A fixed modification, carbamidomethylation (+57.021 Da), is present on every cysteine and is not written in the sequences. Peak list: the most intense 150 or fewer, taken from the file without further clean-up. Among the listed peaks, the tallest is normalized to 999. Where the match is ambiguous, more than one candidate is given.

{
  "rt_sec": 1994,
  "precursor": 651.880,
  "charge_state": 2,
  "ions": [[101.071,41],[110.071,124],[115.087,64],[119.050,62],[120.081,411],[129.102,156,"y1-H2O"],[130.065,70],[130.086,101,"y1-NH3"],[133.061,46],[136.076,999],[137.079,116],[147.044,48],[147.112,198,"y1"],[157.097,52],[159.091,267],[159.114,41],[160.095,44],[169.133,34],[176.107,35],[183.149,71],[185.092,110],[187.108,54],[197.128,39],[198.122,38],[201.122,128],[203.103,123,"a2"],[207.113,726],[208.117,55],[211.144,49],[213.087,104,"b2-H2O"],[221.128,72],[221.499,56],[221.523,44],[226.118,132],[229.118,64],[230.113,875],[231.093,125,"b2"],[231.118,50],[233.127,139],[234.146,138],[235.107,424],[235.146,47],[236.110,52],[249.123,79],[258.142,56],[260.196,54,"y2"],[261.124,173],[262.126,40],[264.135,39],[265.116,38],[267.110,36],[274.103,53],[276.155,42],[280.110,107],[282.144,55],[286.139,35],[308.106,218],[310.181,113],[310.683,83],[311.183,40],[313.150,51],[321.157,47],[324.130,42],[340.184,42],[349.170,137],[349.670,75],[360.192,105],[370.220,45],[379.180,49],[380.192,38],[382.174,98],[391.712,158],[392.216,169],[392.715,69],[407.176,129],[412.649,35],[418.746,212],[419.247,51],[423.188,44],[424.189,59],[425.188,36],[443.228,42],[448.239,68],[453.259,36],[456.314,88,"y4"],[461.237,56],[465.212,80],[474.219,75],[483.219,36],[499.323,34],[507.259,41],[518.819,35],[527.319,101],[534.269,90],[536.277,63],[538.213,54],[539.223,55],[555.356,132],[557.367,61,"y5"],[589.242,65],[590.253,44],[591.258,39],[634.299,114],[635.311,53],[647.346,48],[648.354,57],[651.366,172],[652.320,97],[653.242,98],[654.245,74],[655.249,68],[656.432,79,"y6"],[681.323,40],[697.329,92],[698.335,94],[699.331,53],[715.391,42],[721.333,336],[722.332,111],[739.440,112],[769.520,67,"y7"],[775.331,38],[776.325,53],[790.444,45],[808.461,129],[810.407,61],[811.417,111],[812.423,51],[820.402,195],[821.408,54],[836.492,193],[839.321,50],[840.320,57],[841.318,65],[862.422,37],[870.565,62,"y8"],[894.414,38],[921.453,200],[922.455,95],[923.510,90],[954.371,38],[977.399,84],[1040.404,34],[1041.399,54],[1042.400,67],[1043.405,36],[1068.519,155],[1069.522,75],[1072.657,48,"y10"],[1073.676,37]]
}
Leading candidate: TETTTLVTPVLK
Reliability: 0.90
PTMs: none | Molecular formula: C58H103N13O20 | Theoretical neutral mass: 1301.7442 Da | Explained intensity: 8% | Cleavages seen: 8 of 11 | Order taken from the database: T1-E2, P9-V10

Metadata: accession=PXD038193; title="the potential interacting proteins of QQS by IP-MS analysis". The sample was sourced from Arabidopsis thaliana. Sample conditions: material: anthers; time: flower stage 12-15; genotype: QQS overexpression (35S:QQS-GFP); extract: anti-GFP immunoprecipitation. Proteins were proteolysed with trypsin. Run on LTQ, fragmented with HCD.